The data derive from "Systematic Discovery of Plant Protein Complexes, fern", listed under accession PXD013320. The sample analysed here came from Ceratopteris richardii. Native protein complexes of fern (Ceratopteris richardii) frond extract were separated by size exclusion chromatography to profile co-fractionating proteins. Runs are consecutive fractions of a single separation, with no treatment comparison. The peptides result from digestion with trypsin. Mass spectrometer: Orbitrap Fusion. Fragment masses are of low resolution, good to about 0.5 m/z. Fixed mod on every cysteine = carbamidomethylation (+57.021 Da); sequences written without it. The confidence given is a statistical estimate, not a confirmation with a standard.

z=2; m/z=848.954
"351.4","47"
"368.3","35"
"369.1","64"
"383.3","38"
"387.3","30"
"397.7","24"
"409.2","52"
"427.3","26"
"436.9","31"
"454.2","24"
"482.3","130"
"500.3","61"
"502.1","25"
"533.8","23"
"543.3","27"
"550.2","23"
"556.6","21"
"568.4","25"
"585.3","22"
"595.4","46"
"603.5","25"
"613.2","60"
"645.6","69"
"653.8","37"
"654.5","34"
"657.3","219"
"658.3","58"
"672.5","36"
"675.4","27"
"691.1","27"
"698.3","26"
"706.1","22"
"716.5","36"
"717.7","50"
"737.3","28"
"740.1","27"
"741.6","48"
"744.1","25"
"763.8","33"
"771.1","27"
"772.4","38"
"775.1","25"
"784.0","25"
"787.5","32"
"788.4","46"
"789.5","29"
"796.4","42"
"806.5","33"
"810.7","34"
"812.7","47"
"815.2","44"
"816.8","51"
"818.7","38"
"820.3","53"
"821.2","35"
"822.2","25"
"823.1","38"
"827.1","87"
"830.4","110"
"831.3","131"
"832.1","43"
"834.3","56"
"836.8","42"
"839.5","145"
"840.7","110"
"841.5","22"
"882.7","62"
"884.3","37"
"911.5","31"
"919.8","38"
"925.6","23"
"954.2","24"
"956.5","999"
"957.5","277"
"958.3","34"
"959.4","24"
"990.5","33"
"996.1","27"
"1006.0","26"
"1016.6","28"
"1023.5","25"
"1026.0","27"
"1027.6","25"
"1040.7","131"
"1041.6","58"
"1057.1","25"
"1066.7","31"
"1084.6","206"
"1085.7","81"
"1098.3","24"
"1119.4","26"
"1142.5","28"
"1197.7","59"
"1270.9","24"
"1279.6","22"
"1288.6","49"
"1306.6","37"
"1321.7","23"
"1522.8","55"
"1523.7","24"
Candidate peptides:
  ISVEALKPSDTFPHR (99%)
Mods: none | Elemental formula: C76H121N21O23 | Calculated monoisotopic mass: 1695.8944 Da | Share of listed intensity explained: 51% | Bonds covered: 7 of 14 | Protein match: Glycine cleavage system P protein (KP509_33G048300, A0A8T2QQG9) | Species: Ceratopteris richardii | Residues the ladder does not order: I1-A5, P8-S9, T11-F12, P13-H14
Fragment annotation: 409.2 (y3), 482.3 (b5-18), 500.3 (b5), 585.3 (a6), 595.4 (b6-18), 657.3 (y5), 658.3 (y5 iso1), 772.4 (y6), 839.5 (prec-18^2), 840.7 (prec-17^2), 841.5 (y7-18), 925.6 (b9), 956.5 (y8), 957.5 (y8 iso1), 1023.5 (b10-17), 1040.7 (b10), 1041.6 (b10 iso1), 1084.6 (y9), 1085.7 (y9 iso1), 1197.7 (y10), 1288.6 (b12), 1522.8 (b14), 1523.7 (b14 iso1)